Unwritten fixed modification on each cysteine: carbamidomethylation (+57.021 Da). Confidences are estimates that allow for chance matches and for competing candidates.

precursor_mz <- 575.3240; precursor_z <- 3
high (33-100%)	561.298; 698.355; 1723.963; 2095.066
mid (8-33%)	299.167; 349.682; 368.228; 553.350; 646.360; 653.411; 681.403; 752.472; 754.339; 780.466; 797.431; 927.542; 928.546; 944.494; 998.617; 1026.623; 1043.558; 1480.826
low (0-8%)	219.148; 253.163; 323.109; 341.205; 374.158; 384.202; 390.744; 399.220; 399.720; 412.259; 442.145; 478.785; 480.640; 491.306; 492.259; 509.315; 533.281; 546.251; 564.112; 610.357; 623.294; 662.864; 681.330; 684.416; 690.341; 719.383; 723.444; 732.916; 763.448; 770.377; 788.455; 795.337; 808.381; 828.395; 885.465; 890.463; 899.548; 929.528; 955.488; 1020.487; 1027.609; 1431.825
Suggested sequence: SRPVLQVFVHGESLR, probability 99%
PTMs: none
Chemical formula: C77H126N24O21
Mass error: -1.6 ppm
Intensity explained: 69%
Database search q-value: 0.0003
Measured neutral mass: 1722.950 Da
Residues the ladder does not order: S1-R2, P3-L5, G11-R15
Fragment matches:
  1723.963 parent
  561.298 y5
  698.355 y6
  681.403 b6
  928.546 b8 13C
  927.542 b8
  797.431 y7
  780.466 b7
  998.617 a9
  553.350 b5
  944.494 y8
  1026.623 b9
  349.682 y6 2+
  1480.826 y13
  752.472 a7
  1043.558 y9
  653.411 a6
  899.548 a8
  763.448 b7-NH3
  681.330 y6-NH3
  390.744 b7 2+
  384.202 int(FVH)
  399.720 y7 2+ 13C
  399.220 y7 2+
  341.205 b6 2+

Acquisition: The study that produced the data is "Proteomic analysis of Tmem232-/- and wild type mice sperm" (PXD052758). The sample comes from Mus musculus. The sample: material: sperm from caudal epididymis; time: 8 weeks old; multiplexed genotypes: Tmem232 knockout and wild type. Proteolytic enzyme: trypsin. Instrument of acquisition: timsTOF Pro. The peak lists were processed by MaxQuant, which moves fragments of known charge to their 1+ m/z.